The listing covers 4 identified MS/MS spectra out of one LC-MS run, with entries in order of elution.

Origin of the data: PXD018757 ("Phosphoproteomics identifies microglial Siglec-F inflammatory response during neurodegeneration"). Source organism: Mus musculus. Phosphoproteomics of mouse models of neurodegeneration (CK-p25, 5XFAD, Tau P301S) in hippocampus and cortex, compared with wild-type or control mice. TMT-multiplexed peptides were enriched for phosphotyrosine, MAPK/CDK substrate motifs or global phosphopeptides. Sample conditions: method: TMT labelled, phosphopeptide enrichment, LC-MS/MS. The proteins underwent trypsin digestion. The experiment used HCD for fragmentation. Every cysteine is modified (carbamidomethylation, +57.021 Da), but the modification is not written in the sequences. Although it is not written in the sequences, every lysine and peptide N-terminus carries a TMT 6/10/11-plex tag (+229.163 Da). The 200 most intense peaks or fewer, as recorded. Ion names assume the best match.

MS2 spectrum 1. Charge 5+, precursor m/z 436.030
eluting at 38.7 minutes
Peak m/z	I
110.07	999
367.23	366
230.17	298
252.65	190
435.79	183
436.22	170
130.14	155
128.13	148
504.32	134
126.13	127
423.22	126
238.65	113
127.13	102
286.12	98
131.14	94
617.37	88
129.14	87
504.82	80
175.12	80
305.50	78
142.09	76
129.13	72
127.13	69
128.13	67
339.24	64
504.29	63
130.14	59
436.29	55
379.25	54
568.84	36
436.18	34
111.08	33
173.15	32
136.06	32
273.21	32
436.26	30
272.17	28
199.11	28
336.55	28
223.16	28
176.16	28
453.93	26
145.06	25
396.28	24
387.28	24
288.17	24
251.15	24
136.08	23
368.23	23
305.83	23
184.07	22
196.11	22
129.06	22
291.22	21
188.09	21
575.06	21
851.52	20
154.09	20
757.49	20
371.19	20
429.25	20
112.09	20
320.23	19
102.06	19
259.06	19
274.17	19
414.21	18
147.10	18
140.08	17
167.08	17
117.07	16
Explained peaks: y1 +R (175.12), y2 +P (272.17), y4 +QK (757.49), y4^2 (379.25), y6^2 +HL (504.32), y6^3 (336.55), y7^2 +E (568.84), y8^2 +P (617.37), b1 +H (367.23), b2 +H (504.29), b2^2 (252.65), b3^2 +A (288.17), b7-98^2 (423.22), a1 (339.24), internal-SG-28 (117.07), internal-SG (145.06), internal-HL-28 (223.16), internal-HL (251.15), imm E (102.06), imm H (110.07), imm R-17 (112.09), tag ion (230.17), reporter ion (126.13), reporter ion (127.13), reporter ion (127.13), reporter ion (128.13), reporter ion (128.13), reporter ion (129.13), reporter ion (129.14), reporter ion (130.14), reporter ion (130.14), reporter ion (131.14), imm H iso1 (111.08), b1 iso1 (368.23), y6^2 iso1 (504.82)
What it could be:
1) HHASGGS[Phospho]PEHLQKPR (high, 85%)
2) HHAS[Phospho]GGSPEHLQKPR (very low, 10%)
PTMs: phosphorylation on S7; Monoisotopic mass: 2175.1104 Da; Protein match: Coiled-coil domain-containing protein 85A (Ccdc85a, Q5SP85); Organism: Mus musculus

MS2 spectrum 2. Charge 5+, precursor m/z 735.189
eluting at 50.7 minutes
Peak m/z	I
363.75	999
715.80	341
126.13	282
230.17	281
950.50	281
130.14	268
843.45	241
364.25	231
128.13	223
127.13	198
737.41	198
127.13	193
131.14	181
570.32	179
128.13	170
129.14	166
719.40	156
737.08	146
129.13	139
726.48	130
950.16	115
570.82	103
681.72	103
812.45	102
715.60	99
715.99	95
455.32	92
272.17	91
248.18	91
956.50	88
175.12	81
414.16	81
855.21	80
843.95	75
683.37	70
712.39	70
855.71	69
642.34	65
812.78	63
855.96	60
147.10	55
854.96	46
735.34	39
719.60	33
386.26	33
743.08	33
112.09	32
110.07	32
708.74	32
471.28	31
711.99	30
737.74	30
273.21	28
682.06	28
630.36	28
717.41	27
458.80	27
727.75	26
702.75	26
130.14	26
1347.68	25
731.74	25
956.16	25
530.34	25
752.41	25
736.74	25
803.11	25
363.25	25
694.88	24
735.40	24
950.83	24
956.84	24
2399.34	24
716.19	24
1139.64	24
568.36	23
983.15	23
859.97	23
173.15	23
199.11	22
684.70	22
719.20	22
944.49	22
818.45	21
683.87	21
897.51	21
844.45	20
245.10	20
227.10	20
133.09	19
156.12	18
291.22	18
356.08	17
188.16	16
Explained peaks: y1 +R (175.12), y2 +P (272.17), y4 +PK (726.48), y4^2 (363.75), y9 (1139.64), y9^2 (570.32), y11^2 +PE (683.37), b12^2 (843.45), b13^3 +K (681.72), b21^3 (944.49), prec-98^5 (715.60), internal-PGSGD (414.16), imm R-17 (112.09), tag ion (230.17), reporter ion (126.13), reporter ion (127.13), reporter ion (127.13), reporter ion (128.13), reporter ion (128.13), reporter ion (129.13), reporter ion (129.14), reporter ion (130.14), reporter ion (130.14), reporter ion (131.14), y4^2 iso1 (364.25), y9^2 iso1 (570.82), b13^3 iso1 (682.06), y11^2 iso1 (683.87), prec-98^5 iso1 (715.80), prec-98^5 iso2 (715.99), prec-98^5 iso3 (716.19), b12^2 iso1 (843.95), b12^2 iso2 (844.45)
What it could be:
1) KGASREPGEEADKPS[Phospho]PEPGSGDPKPR (high, 90%)
PTMs: phosphorylation on S15; Monoisotopic mass: 3670.9127 Da; Protein match: Opioid growth factor receptor-like protein 1 (Ogfrl1, Q8VE52); Organism: Mus musculus

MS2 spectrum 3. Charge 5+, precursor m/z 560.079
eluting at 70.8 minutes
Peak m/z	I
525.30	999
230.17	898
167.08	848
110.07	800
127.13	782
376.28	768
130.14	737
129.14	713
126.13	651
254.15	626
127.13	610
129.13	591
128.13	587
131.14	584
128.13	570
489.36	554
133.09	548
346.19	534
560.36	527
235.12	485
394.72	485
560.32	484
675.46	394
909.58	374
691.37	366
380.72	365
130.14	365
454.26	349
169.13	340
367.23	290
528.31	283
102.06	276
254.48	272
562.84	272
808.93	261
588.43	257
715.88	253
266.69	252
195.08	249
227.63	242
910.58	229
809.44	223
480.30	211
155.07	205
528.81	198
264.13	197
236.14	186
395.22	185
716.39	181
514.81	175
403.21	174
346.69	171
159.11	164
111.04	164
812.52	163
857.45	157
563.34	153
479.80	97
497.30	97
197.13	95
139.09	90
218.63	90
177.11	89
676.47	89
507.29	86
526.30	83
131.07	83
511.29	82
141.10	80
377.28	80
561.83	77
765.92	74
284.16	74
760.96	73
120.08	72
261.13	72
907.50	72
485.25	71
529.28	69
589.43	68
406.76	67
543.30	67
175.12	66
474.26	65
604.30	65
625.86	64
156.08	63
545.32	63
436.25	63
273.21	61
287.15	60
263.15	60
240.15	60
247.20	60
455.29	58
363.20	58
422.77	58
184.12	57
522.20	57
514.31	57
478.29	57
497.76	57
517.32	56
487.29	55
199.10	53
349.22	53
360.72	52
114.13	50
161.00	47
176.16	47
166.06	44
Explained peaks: y1 +K (376.28), y2 +L (489.36), y3 +V (588.43), y4 +S (675.46), y5 +H (812.52), y5^2 (406.76), y6 +P (909.58), y6^2 (455.29), b1 +H (367.23), b1^2 (184.12), b2 +S (454.26), b2^2 (227.63), b3 +A (525.30), b3^2 (263.15), y7-18^2 (514.81), y11-98^2 (715.88), y13-98^2 (808.93), b2-18 (436.25), b2-18^2 (218.63), b3-18 (507.29), b3-18^2 (254.15), b5-98 (691.37), b5-98^2 (346.19), b6-98^2 (394.72), a3 (497.30), internal-PV-28 (169.13), internal-PV (197.13), internal-HP (235.12), internal-PVS (284.16), imm E (102.06), imm H (110.07), tag ion (230.17), reporter ion (126.13), reporter ion (127.13), reporter ion (127.13), reporter ion (128.13), reporter ion (128.13), reporter ion (129.13), reporter ion (129.14), reporter ion (130.14), reporter ion (130.14), reporter ion (131.14), b5-98^2 iso1 (346.69), y1 iso1 (377.28), b6-98^2 iso1 (395.22), b3 iso1 (526.30), y3 iso1 (589.43), y4 iso1 (676.47), y11-98^2 iso1 (716.39), y13-98^2 iso1 (809.44), y6 iso1 (910.58)
What it could be:
1) HSAPS[Phospho]PPVSVGS[Phospho]EEHPHSVLK (high, 85%)
2) HSAPS[Phospho]PPVS[Phospho]VGSEEHPHSVLK (very low, 15%)
PTMs: phosphorylation on S5 and phosphorylation on S12; Monoisotopic mass: 2795.3451 Da; Protein match: Purine-rich element-binding protein gamma (Purg, Q8R4E6); Organism: Mus musculus

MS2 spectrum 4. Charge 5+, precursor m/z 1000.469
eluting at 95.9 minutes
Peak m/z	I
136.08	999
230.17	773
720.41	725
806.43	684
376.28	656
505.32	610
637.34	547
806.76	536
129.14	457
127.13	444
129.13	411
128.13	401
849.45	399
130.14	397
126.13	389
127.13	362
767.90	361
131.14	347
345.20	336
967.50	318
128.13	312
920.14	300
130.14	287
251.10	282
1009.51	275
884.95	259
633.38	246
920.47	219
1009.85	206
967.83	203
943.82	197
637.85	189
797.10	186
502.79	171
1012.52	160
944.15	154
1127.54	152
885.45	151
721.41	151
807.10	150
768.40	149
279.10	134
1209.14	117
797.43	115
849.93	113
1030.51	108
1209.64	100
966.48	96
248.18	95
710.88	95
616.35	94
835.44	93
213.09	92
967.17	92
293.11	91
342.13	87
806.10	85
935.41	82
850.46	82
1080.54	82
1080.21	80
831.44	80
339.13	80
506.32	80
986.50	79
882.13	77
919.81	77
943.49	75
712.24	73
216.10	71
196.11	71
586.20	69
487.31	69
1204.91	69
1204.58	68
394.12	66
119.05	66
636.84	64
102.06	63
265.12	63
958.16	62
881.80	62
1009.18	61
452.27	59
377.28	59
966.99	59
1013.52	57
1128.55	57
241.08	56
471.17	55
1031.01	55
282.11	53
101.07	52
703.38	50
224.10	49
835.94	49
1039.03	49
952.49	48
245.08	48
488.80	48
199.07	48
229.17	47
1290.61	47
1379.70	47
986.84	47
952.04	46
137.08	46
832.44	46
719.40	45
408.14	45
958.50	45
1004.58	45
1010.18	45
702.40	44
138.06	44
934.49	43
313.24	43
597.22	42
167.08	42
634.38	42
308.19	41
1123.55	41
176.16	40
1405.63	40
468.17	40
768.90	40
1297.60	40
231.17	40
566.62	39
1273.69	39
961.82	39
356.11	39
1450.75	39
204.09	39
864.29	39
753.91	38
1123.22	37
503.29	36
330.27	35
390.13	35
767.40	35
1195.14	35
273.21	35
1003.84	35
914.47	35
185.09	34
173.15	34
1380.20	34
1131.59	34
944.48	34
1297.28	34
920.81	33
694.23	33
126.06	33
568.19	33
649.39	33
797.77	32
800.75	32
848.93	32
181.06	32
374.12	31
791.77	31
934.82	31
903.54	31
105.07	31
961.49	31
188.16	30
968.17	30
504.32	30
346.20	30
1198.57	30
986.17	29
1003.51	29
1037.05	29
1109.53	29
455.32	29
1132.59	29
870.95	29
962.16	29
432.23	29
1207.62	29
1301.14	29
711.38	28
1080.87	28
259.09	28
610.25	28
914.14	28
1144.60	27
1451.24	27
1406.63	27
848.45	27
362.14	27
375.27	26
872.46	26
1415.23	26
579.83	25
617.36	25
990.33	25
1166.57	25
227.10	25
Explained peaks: y1 +K (376.28), y2 +E (505.32), y3 +Q (633.38), y4 +S (720.41), y5 +E (849.45), y6 +Y (1012.52), y7 +D (1127.54), y8 +Y (1290.61), y9 +D (1405.63), b1 +D (345.20), b2 +S (432.23), b5^2 +GGK (452.27), b6 +T (1004.58), b6^2 (502.79), b8^2 +PG (579.83), b9^2 +D (637.34), b10^2 +F (710.88), b11^2 +N (767.90), b13^2 +YA (884.95), b14^2 +Y (966.48), b15^2 +Q (1030.51), b16^2 +K (1209.14), b16^3 (806.43), b18^3 +PE (881.80), b19^3 +N (919.81), b20^3 +A (943.49), b21^3 +A (967.17), b22^3 +G (986.17), b27^3 (1198.57), y2-18 (487.31), y3-17 (616.35), y3-18^2 (308.19), y4-18 (702.40), y4-17 (703.38), y5-18 (831.44), y7-18 (1109.53), internal-PD-28 (185.09), internal-PD (213.09), internal-SQ (216.10), internal-PE (227.10), internal-EE-18 (241.08), internal-DE (245.08), internal-DY-28 (251.10), internal-EE (259.09), internal-YE-28 (265.12), internal-DY (279.10), internal-YE (293.11), internal-PDE (342.13), internal-DEE-18 (356.11), internal-DEE (374.12), internal-EDY-18 (390.13), internal-DYD (394.12), internal-EDY (408.14), internal-KP (455.32), internal-PDEE (471.17), internal-PDEED (586.20), internal-YQK (649.39), imm Q (101.07), imm E (102.06), imm Y (136.08), tag ion (230.17), reporter ion (126.13), reporter ion (127.13), reporter ion (127.13), reporter ion (128.13), reporter ion (128.13), reporter ion (129.13), reporter ion (129.14), reporter ion (130.14), reporter ion (130.14), reporter ion (131.14), imm Y iso1 (137.08), tag ion iso1 (231.17), b1 iso1 (346.20), y1 iso1 (377.28), b6^2 iso1 (503.29), y2 iso1 (506.32), y3-17 iso1 (617.36), y3 iso1 (634.38), b9^2 iso1 (637.85), b10^2 iso1 (711.38), y4 iso1 (721.41), b11^2 iso1 (768.40), b11^2 iso2 (768.90), b16^3 iso1 (806.76), b16^3 iso2 (807.10), y5-18 iso1 (832.44), y5 iso1 (850.46), b18^3 iso1 (882.13), b13^2 iso1 (885.45), b20^3 iso1 (943.82), b20^3 iso2 (944.15), b20^3 iso3 (944.48), b14^2 iso1 (966.99), y6 iso1 (1013.52), b15^2 iso1 (1031.01), y7 iso1 (1128.55), b16^2 iso1 (1209.64), y9 iso1 (1406.63)
What it could be:
1) DSGGKTPGDFNYAYQKPENAAGS[Phospho]PDEEDYDYESQEK (very high, 99%)
PTMs: phosphorylation on S23; Monoisotopic mass: 4997.2852 Da; Protein match: Microtubule-associated protein 1B (Map1b, P14873); Organism: Mus musculus